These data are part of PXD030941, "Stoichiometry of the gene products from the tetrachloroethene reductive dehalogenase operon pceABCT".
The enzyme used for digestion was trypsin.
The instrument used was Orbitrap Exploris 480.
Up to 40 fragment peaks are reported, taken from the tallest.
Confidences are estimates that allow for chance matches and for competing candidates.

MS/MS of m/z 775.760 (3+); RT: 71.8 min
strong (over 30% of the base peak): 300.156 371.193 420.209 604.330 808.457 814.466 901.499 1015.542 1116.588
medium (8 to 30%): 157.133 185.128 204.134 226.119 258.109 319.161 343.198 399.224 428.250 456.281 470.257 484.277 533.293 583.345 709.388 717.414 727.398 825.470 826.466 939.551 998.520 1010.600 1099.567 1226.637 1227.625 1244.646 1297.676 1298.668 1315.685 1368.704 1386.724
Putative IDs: {"LADALVGSVLAAQTNSPIALTDGK": "confident, 99%"}
Chemical formula: C101H173N27O35
Matched intensity: 94%
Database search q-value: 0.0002
Neutral mass: 2324.258 Da
Peak identities: 157.133 a2, 185.128 b2, 204.134 y2, 258.109 internal ADA, 300.156 b3, 319.161 y3, 343.198 a4, 371.193 b4, 399.224 y8-NH3 2+, 420.209 y4, 456.281 a5, 484.277 b5, 533.293 y5, 583.345 b6, 604.330 y6, 709.388 b8-H2O, 717.414 y7, 727.398 b8, 808.457 b9-H2O, 814.466 y8, 826.466 b9, 901.499 y9, 939.551 b10, 998.520 y10-NH3, 1015.542 y10, 1099.567 y11-NH3, 1116.588 y11, 1226.637 y12-H2O, 1227.625 y12-NH3, 1244.646 y12, 1297.676 y13-H2O, 1298.668 y13-NH3, 1315.685 y13, 1368.704 y14-H2O, 1386.724 y14